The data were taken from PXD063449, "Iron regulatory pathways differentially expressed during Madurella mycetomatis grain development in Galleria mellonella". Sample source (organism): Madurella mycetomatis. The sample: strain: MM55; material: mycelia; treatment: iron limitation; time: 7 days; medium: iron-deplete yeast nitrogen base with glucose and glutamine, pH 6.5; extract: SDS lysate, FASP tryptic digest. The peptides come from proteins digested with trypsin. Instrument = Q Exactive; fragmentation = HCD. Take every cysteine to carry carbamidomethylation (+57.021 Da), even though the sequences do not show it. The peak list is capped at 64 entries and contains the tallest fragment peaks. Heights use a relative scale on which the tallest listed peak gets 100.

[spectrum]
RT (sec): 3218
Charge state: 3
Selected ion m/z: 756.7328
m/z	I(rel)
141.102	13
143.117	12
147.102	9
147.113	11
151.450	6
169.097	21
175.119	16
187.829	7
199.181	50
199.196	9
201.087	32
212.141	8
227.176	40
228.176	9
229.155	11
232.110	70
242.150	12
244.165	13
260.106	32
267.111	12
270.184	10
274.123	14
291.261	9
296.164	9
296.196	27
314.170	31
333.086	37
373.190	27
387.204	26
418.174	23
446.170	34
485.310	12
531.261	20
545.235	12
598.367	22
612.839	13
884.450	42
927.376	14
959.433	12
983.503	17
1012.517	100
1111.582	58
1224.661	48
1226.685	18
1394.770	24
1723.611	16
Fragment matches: y1 = 147.113, y2 = 244.165, y5 = 598.367, y8 = 884.450, y10 = 1012.517, y11 = 1111.582, y12 = 1224.661, y12(2+) = 612.839, y14 = 1394.770, b2 = 227.176, b3 = 387.204, a2 = 199.181, int. CV-CO = 232.110, int. CV = 260.106, int. IC = 274.123, int. CDG = 333.086, int. ICV = 373.190, int. ICDG = 446.170
Rank 1: LICVICDGIIVGAGNDRPTPK
Posterior probability: 0.99
Alternative assignments: none found
Chemical formula: C97H166N28O30S2
Precursor error: -0.0 ppm
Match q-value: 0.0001
Source protein: chitin synthase (MMYC01_202224, A0A175WDN4)
Position in protein: 1112-1132
Species: Madurella mycetomatis